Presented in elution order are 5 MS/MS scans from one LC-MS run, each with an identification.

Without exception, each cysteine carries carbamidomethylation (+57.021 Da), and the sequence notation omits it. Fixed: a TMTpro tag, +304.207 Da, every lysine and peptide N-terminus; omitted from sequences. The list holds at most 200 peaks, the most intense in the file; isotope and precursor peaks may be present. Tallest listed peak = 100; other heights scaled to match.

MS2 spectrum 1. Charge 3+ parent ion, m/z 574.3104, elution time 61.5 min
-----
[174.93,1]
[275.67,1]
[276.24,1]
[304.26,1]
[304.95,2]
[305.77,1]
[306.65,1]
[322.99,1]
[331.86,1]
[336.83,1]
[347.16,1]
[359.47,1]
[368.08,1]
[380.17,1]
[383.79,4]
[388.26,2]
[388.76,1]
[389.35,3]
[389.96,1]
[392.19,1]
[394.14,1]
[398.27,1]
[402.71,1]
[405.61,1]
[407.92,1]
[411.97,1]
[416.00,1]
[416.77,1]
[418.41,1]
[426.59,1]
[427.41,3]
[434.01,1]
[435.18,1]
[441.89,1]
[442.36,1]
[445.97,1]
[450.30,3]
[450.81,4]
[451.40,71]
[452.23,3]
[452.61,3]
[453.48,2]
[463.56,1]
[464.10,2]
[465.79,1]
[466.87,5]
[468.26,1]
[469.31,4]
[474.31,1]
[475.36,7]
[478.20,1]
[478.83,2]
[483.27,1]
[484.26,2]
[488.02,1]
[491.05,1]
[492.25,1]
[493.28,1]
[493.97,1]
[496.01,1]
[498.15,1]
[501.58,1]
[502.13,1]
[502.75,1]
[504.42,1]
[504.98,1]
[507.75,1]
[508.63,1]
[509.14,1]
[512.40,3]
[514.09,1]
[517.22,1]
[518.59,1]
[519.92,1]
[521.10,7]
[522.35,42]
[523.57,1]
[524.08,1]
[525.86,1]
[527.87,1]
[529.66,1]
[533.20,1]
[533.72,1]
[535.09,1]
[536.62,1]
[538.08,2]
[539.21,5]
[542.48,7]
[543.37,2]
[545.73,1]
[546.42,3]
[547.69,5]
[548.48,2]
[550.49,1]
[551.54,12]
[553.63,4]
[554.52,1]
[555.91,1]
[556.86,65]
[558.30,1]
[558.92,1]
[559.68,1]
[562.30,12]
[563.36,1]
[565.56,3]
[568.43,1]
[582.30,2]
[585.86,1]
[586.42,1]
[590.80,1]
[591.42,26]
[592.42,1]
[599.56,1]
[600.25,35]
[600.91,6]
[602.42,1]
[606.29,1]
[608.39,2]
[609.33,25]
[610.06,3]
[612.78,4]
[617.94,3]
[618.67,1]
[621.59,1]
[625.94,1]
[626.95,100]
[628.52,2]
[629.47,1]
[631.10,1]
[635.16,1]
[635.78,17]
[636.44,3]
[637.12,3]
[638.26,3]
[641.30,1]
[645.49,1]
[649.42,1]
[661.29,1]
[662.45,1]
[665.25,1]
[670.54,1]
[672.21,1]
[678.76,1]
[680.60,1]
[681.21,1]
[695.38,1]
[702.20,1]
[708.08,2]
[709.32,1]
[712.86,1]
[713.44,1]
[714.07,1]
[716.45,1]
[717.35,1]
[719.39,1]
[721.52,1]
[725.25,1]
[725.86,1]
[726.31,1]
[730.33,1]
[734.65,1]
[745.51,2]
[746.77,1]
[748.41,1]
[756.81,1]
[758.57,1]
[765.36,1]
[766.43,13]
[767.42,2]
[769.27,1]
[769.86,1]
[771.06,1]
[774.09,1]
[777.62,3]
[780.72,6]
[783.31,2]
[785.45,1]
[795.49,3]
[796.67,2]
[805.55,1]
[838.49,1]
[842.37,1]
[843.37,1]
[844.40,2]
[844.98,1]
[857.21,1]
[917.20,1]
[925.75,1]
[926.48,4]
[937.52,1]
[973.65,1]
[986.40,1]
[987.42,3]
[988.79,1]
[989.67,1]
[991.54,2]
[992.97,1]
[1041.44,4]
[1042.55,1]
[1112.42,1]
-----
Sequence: FVSGACDASAK
Assignment confidence: 0.99
Runners-up: n/a
Modifications: only the fixed ones
Residues the ladder does not order: F1-V2, G4-A5
Identified fragments: b5(2+) at 383.79, y1 at 451.40, b7-H2O(2+) at 512.40, y2 at 522.35, y8(2+) at 542.48, b2 at 551.54, b8(2+) at 556.86, y3-H2O or b9-H2O(2+) at 591.42, b9(2+) at 600.25, y3 at 609.33, b10-H2O(2+) at 626.95, b10(2+) or y10(2+) at 635.78, b3 at 638.26, b5 at 766.43, b5 iso1 at 767.42, y5 at 795.49, y5 iso1 at 796.67, b6 at 926.48, b7 at 1041.44, b7 iso1 at 1042.55

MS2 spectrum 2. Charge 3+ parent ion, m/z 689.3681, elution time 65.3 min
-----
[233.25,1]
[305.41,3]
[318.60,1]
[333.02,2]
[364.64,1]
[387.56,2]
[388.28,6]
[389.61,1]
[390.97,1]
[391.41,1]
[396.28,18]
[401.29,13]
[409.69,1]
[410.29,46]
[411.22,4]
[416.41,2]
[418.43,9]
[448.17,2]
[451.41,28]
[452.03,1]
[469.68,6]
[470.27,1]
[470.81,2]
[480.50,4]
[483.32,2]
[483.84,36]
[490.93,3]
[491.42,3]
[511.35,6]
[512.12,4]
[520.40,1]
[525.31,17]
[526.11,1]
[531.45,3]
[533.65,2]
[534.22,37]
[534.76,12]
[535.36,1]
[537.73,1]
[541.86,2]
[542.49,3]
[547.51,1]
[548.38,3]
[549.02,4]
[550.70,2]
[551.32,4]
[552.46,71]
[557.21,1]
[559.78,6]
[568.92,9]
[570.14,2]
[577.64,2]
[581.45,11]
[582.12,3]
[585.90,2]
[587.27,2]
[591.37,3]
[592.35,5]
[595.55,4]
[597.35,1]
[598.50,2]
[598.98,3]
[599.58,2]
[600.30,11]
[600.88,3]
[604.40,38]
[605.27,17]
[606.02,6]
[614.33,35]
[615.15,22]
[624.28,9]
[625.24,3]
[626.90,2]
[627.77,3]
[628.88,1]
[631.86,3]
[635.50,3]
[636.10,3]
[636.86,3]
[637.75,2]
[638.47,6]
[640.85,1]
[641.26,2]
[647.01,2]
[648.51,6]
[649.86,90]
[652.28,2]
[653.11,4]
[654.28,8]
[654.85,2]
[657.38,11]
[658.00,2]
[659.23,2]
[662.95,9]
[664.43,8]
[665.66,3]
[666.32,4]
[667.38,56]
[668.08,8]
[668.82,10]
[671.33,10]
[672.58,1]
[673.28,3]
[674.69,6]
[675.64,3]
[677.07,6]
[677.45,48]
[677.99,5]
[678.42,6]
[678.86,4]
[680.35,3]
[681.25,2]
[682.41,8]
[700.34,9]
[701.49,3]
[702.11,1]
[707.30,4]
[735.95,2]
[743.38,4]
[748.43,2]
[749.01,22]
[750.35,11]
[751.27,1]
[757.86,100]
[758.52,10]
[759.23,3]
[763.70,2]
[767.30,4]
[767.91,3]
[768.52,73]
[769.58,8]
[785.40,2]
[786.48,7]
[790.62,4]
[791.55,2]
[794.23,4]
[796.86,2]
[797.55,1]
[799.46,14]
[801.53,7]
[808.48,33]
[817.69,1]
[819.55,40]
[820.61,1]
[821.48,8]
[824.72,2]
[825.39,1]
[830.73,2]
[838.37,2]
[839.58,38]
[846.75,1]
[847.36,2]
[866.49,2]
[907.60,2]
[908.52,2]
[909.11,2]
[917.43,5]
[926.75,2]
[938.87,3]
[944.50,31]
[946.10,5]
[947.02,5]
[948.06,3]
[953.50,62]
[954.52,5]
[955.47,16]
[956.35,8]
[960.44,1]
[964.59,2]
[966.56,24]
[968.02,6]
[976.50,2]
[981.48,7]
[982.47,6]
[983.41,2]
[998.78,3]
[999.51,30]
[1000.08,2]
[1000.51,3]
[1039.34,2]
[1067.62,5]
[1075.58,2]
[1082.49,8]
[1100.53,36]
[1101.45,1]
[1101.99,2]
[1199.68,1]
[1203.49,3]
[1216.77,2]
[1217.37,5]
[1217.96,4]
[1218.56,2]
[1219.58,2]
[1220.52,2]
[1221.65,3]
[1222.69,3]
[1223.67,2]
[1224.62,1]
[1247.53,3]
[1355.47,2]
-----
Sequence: IYTHFTCATDTK
Assignment confidence: 0.99
Runners-up: n/a
Modifications: only the fixed ones
Residues the ladder does not order: none
Identified fragments: b4(2+) at 410.29, b1 at 418.43, y1 at 451.41, b5(2+) at 483.84, b6-H2O(2+) at 525.31, b6(2+) at 534.22, y2 at 552.46, b2 at 581.45, b7(2+) at 614.33, y8(2+) at 624.28, b8(2+) at 649.86, b3-H2O at 664.43, y3 at 667.38, b3 at 682.41, b9(2+) at 700.34, b10-H2O(2+) at 749.01, b10(2+) at 757.86, y4 at 768.52, y4 iso1 at 769.58, b11-H2O(2+) at 799.46, b4-H2O at 801.53, b11(2+) at 808.48, b4 at 819.55, b4 iso1 at 820.61, y5-H2O at 821.48, y5 at 839.58, b5 at 966.56, y6 at 999.51, b6 at 1067.62, y7 at 1100.53, y7 iso1 at 1101.45

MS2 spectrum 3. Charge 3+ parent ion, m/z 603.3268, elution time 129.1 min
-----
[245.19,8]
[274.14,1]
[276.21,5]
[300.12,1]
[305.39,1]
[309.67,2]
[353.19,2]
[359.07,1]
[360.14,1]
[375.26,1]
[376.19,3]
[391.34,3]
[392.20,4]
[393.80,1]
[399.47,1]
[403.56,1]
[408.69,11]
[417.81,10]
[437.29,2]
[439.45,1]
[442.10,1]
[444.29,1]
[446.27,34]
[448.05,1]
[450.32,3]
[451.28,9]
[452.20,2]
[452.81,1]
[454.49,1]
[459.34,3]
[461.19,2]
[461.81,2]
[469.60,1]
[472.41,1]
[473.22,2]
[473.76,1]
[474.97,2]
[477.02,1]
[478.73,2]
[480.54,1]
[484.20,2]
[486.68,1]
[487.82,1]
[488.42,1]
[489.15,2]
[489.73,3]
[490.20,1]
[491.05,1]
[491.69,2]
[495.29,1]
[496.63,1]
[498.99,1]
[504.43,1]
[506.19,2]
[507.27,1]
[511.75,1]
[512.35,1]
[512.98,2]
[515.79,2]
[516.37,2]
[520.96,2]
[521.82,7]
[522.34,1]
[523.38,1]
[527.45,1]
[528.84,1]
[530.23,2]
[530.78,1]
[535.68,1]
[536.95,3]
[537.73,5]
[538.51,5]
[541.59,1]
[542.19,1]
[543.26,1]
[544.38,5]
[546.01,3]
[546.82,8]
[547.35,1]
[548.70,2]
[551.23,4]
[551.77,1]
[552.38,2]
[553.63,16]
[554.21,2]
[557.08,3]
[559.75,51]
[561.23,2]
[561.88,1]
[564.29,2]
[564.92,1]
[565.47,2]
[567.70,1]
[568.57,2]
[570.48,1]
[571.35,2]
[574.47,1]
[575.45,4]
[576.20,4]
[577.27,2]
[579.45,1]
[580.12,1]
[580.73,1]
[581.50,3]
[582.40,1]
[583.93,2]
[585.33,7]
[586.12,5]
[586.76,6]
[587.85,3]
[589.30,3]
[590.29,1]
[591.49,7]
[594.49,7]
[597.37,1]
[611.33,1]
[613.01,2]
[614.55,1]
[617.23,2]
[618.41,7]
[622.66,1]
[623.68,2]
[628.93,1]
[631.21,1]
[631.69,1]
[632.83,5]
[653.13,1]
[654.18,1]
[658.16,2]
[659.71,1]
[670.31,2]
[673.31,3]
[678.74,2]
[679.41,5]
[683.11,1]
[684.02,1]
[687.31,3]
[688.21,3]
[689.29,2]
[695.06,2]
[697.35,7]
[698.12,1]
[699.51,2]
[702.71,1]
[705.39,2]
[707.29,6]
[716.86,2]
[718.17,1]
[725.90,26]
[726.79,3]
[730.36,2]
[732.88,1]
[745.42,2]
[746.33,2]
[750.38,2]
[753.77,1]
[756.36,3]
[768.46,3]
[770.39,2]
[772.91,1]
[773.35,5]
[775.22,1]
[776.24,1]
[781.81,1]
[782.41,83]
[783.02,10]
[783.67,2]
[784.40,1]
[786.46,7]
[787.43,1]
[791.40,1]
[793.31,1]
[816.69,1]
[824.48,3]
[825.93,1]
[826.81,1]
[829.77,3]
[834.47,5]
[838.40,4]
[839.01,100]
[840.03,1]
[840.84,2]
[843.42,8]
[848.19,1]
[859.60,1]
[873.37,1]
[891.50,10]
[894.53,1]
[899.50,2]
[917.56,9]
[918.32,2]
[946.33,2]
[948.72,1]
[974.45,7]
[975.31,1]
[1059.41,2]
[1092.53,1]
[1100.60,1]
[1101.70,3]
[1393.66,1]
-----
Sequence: SPESEGPIYEGLIL
Assignment confidence: 0.90
Runners-up: n/a
Modifications: only the fixed ones
Residues the ladder does not order: P2-E3, S4-E5, P7-I8, E10-G11
Identified fragments: y2 at 245.19, b1 at 392.20, b5(2+) at 417.81, b6(2+) at 446.27, y5 at 544.38, b3 at 618.41, y6 at 707.29, b11(2+) at 725.90, b12(2+) at 782.41, b5 at 834.47, b13(2+) at 839.01, b6 at 891.50, y8 at 917.56, y9 at 974.45, y9 iso1 at 975.31, b8 at 1101.70

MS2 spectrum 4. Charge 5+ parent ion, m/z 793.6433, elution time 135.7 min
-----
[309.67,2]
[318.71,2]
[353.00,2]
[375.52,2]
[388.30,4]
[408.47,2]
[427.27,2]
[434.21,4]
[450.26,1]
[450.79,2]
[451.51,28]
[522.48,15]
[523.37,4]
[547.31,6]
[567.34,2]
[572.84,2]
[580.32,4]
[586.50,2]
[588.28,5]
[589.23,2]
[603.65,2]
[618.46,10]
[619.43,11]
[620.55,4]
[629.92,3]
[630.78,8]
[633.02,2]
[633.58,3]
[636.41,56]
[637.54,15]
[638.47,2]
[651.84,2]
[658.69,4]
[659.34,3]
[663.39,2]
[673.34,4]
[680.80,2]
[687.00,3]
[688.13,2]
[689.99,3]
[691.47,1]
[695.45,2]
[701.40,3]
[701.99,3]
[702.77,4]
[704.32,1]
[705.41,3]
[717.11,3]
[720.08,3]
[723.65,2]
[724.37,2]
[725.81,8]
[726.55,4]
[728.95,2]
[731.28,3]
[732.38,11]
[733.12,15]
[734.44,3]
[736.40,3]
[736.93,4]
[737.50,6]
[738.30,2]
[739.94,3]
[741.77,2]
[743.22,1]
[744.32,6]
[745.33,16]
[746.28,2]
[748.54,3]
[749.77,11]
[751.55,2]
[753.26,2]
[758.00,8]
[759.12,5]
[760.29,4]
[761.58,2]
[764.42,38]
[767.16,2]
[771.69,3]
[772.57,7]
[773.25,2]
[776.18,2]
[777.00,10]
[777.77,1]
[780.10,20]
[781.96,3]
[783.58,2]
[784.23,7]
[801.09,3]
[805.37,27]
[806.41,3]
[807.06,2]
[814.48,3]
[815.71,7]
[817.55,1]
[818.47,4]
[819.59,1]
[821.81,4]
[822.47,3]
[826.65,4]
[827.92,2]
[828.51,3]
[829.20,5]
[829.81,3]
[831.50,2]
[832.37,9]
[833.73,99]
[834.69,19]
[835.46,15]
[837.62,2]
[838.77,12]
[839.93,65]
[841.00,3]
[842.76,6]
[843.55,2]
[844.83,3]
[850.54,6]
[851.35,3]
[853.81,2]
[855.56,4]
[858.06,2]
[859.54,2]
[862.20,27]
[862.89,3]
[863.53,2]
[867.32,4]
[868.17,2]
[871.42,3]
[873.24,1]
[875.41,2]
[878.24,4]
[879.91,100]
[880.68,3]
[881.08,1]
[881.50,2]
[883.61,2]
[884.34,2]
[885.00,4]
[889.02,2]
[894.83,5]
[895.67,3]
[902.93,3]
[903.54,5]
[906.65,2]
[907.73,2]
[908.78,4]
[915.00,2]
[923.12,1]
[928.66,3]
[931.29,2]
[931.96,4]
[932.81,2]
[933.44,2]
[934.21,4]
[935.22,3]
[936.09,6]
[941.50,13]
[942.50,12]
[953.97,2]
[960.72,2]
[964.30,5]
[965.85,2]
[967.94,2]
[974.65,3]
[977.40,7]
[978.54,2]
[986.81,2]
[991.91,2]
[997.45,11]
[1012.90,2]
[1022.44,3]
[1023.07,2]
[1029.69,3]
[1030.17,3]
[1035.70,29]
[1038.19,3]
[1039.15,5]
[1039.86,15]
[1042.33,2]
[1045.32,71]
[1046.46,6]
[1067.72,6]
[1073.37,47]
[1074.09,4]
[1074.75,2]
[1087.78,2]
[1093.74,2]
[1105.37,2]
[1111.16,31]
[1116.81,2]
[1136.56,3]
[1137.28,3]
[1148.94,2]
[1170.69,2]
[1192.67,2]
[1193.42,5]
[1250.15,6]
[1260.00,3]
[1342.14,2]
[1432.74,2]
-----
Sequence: ELASQPDVDGFLVGGASLKPEFVDIINAK and a sodium ion in place of a proton (+21.982 Da), position not fixed by the fragments
Assignment confidence: 0.90
Runners-up: n/a
Identified fragments: y1 at 451.51, y2 at 522.48, y2 iso1 at 523.37, b3 at 618.46, y3-NH3 at 619.43, y3-NH3 iso1 at 620.55, y3 at 636.41, y3 iso1 at 637.54, b11(2+) or y4-NH3 at 732.38, y4 at 749.77, b5 at 833.73, b5 iso1 at 834.69, b13(2+) at 838.77

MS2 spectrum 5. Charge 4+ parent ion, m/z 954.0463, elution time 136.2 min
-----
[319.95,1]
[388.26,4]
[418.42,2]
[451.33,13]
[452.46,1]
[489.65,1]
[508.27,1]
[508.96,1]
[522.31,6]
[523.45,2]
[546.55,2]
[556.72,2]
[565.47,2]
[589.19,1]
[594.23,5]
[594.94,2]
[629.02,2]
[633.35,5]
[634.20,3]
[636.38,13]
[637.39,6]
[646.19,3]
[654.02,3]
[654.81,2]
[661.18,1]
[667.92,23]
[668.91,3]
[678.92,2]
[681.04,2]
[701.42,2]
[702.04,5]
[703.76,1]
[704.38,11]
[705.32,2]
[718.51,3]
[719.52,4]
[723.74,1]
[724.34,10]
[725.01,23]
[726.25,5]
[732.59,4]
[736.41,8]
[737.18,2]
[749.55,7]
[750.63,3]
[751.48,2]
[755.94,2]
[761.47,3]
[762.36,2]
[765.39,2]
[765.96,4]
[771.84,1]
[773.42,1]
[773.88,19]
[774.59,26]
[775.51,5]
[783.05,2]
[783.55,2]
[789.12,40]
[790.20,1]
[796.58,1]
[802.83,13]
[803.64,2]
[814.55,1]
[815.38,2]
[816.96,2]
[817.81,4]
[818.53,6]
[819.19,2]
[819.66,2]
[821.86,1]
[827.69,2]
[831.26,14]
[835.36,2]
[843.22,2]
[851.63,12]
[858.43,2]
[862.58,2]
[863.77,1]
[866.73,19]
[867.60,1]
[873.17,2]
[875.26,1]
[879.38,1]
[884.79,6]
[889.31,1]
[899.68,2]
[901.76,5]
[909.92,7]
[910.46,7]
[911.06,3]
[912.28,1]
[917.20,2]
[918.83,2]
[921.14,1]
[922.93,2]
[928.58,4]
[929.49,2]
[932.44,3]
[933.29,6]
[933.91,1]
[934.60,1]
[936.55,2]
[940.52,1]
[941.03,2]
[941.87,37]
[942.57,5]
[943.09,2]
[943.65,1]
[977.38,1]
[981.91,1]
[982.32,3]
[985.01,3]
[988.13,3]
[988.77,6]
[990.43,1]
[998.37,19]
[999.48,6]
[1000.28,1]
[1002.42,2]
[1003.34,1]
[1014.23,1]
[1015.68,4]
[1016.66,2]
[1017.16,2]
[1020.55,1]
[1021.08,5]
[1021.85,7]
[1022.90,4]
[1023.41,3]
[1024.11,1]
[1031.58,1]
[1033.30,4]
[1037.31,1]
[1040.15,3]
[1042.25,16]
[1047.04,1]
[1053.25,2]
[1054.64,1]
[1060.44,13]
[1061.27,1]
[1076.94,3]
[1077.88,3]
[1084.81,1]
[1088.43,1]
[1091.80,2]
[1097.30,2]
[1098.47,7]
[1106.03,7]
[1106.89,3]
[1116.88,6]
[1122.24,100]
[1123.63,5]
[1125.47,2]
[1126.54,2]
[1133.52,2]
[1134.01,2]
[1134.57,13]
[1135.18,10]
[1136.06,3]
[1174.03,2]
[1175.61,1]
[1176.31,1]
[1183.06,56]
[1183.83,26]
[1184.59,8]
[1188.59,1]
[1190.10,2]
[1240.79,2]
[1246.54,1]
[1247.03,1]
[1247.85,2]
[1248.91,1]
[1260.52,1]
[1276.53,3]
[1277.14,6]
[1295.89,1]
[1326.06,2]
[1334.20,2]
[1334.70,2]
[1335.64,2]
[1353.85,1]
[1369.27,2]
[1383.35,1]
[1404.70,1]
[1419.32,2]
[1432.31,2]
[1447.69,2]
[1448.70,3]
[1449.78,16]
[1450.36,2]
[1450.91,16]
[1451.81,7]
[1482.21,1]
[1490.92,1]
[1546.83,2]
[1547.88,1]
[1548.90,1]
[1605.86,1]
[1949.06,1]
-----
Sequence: LASQPDVDGFLVGGASLKPEFVDIINAK
Assignment confidence: 0.99
Runners-up: n/a
Modifications: only the fixed ones
Residues the ladder does not order: A2-Q4, P5-V7, D8-L11, P19-I24
Identified fragments: b1 at 418.42, y1 at 451.33, y1 iso1 at 452.46, y2 at 522.31, y2 iso1 at 523.45, y3 at 636.38, y3 iso1 at 637.39, b10(2+) or y9-H2O(2+) at 667.92, b4 at 704.38, b4 iso1 at 705.32, b11(2+) at 724.34, y4 at 749.55, y4 iso1 at 750.63, b12(2+) at 773.88, y17(3+) or b18(3+) at 789.12, b14(2+) at 831.26, b15(2+) at 866.73, b16(2+) at 909.92, y11(2+) at 941.87, y12(2+) or b7-NH3 at 998.37, b7 at 1015.68, b7 iso1 at 1016.66, y16(2+) at 1134.57, b18(2+) at 1183.06, y10 at 1449.78

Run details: Species sampled: Mus musculus. Conditions of this sample: material: retina; mixed conditions: nine mouse strains at 4, 12 and 18 months, both sexes, plus pooled carrier channel. Digestion was done with trypsin. These are CID spectra acquired on Orbitrap Eclipse. The fragment scans are low resolution (about ±0.5 m/z).